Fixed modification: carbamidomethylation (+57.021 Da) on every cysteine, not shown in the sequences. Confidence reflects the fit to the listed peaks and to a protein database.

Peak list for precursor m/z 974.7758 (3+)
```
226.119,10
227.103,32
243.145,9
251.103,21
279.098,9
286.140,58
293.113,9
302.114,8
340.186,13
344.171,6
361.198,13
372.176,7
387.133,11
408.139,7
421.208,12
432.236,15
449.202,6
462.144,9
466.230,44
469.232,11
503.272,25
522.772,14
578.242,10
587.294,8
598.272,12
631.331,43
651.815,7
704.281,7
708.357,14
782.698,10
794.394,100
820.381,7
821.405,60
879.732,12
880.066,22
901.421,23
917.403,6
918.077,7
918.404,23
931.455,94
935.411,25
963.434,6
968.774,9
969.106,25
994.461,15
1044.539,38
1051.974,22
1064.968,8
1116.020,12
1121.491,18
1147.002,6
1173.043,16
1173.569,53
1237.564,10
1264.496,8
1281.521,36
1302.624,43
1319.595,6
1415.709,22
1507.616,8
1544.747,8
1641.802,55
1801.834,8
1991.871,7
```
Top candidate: GLDYENKDWCPELEELHYQAAWR
Conf.: very high
Mods: only the fixed ones | Share of listed intensity explained: 92% | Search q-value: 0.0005 | From protein: Serine-protein kinase ATM (ATM, Q13315) | Location: 2083-2105
Annotated peaks: y2 at 361.198; y3 at 432.236; y4 at 503.272; y5 at 631.331; y6 at 794.394; y7 at 931.455; y7++ at 466.230; y8 at 1044.539; y8++ at 522.772; y9++ at 587.294; y10 at 1302.624; y10++ at 651.815; y11 at 1415.709; y11++ at 708.357; y12 at 1544.747; y13 at 1641.802; y13++ at 821.405; y14 at 1801.834; y14++ at 901.421; y15++ at 994.461; y16++ at 1051.974; y17++ at 1116.020; y18++ at 1173.043; y19++ at 1237.564; y20+++ at 879.732; y21+++ at 918.077; b3 at 286.140; b4 at 449.202; b5 at 578.242; b7 at 820.381; b8 at 935.411; b9 at 1121.491; b10 at 1281.521; b12 at 1507.616; b16 at 1991.871; b17++ at 1064.968; y2-NH3 at 344.171; b8-H2O at 917.403; b10-NH3 at 1264.496; a4 at 421.208; precursor-H2O+++ at 968.774; precursor-NH3+++ at 969.106; int. PE at 227.103; int. NK at 243.145; int. DY-CO at 251.103; int. DY at 279.098; int. YE at 293.113; int. DW at 302.114; int. PEL at 340.186; int. ELE at 372.176; int. CPE at 387.133; int. DYE at 408.139; int. DWC at 462.144; int. PELE at 469.232; int. PELEE at 598.272; y20+++ isotope at 880.066; y21+++ isotope at 918.404

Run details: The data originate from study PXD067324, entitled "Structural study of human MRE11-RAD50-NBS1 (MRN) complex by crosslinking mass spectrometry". Source organism: Homo sapiens. Recorded for this sample: material: purified recombinant MRN complex with ATM and DNA; strain: Expi293F (expression host); treatment: BS3 crosslinking with 80 bp dsDNA, ATP and ATM; extract: in-gel trypsin digest. Digestion: trypsin. The spectra were recorded on Orbitrap Exploris 480. Fragment m/z values are singly charged equivalents where a charge could be assigned, and as recorded otherwise.